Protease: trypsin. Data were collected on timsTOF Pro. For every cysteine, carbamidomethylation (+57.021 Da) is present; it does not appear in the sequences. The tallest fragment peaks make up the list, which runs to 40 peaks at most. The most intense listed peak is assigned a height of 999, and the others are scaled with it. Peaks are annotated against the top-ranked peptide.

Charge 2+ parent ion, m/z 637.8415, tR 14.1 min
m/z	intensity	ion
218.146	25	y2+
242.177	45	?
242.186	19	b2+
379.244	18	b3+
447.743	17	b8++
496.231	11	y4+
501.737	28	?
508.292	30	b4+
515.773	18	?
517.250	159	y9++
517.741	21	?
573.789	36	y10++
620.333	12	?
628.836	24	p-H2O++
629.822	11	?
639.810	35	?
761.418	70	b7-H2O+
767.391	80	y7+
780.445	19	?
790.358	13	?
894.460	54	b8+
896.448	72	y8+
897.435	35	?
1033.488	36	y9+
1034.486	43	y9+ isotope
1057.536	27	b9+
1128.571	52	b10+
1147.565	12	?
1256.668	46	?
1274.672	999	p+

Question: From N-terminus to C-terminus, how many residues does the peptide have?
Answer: Number of residues: 11.

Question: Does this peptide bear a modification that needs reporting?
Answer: No.

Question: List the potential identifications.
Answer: {"KLHEGTLDYAK": "high, 99%"}